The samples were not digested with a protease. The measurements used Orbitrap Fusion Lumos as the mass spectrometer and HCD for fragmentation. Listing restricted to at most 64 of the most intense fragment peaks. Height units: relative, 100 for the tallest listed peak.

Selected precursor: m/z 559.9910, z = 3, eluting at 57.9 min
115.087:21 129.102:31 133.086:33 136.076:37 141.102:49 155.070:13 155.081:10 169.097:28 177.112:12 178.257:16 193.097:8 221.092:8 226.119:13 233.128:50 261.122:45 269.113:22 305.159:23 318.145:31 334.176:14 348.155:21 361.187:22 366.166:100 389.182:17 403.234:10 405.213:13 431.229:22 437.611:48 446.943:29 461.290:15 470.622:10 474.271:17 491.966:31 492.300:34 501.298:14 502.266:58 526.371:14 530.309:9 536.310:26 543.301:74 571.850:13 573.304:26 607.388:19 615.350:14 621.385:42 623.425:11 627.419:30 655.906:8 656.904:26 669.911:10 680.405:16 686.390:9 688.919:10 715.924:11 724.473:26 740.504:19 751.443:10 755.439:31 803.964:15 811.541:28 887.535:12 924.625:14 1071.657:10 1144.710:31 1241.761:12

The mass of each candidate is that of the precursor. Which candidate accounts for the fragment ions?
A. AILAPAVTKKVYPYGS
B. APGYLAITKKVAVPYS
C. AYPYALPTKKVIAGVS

Pick B, APGYLAITKKVAVPYS. The counts of b and y ions that match are 1 for A, 12 for B and 1 for C.

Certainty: 95%
Peak labels: 269.113 -> y2, 366.166 -> y3, 755.439 -> y14 2+, 803.964 -> y15 2+, 536.310 -> y15 3+, 169.097 -> b2, 226.119 -> b3, 389.182 -> b4, 502.266 -> b5, 573.304 -> b6, 686.390 -> b7, 571.850 -> b11 2+, 656.904 -> b13 2+, 348.155 -> y3-H2O, 141.102 -> a2, 361.187 -> a4, 474.271 -> a5, 318.145 -> int(PGY), 334.176 -> int(GYL), 405.213 -> int(GYLA), 431.229 -> int(PGYL), 615.350 -> int(PGYLAI), 136.076 -> imm(Y)